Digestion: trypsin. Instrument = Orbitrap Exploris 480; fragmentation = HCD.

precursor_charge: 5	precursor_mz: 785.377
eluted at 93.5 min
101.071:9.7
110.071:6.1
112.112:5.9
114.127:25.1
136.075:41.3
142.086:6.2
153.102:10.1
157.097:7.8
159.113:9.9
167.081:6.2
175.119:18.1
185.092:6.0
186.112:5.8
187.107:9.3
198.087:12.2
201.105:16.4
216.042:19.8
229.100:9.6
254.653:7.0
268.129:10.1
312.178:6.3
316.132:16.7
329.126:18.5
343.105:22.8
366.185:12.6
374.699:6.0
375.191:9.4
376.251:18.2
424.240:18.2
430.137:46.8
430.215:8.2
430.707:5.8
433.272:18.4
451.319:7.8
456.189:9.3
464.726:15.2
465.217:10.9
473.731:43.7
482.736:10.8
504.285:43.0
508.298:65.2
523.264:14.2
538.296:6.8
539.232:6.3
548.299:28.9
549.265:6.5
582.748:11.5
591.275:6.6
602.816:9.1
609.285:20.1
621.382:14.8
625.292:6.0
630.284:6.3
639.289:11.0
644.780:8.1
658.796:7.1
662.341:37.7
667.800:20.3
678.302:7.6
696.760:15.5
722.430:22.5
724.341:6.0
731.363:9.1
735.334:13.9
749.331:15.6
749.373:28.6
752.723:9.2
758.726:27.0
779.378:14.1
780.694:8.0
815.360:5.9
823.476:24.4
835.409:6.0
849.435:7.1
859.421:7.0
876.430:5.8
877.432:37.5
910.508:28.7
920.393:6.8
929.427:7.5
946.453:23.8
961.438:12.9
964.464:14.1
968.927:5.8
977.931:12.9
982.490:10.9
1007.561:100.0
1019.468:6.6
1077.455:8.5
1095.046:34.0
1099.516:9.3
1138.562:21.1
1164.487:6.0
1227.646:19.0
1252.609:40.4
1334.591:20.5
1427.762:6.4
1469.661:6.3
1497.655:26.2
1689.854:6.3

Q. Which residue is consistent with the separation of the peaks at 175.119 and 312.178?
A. The difference is 137.059, which corresponds to histidine (H), residue mass 137.059.

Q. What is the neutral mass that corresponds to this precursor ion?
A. Result 3921.849 Da; calc: (m/z − 1.00728) × 5.

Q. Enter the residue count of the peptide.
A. The peptide is 33 residues long.

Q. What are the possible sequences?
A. (+304.21)-AGDNSQSVY(+79.97)IPMSPGAHHFDSLGYPSTTLPVHR (strong)

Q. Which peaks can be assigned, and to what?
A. Imm-Q at 101.07 | Imm-H at 110.07 | Imm-Y at 136.08 | internal-SP-CO at 157.10 | internal-SV-CO at 159.11 | internal-SP-H2O at 167.08 | y1+ at 175.12 | internal-SP at 185.09 | internal-SV at 187.11 | internal-PM-CO at 201.11 | Imm-Y(ph) at 216.04 | internal-PM at 229.10 | y4++ at 254.65 | y2+ at 312.18 | internal-PMS at 316.13 | internal-VY(+79.97) at 343.11 | b1+ at 376.25 | internal-SVY(+79.97) at 430.14 | b2+ at 433.27 | internal-VY(+79.97)I at 456.19 | y9++ at 504.29 | y4+ at 508.30 | b3+ at 548.30 | y5+ at 621.38 | b4+ at 662.34 | y6+ at 722.43 | b5-H2O+ at 731.36 | b5+ at 749.37 | y7+ at 823.48 | y23+++ at 835.41 | a6+ at 849.44 | b6-H2O+ at 859.42 | b6+ at 877.43 | y8+ at 910.51 | b7-H2O+ at 946.45 | b7+ at 964.46 | y17++ at 982.49 | y9+ at 1007.56 | y20++ at 1095.05 | y21++ at 1138.56 | y11+ at 1227.65 | y23++ at 1252.61 | y13+ at 1427.76 | y15+ at 1689.85

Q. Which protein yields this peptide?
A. GRB2-associated-binding protein 2 (GAB2, Q9UQC2), residues 468 to 500.

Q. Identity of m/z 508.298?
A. Ion: y4+. m/z: 508.298. Corresponds to the last 4 residues (PVHR), charge 1+.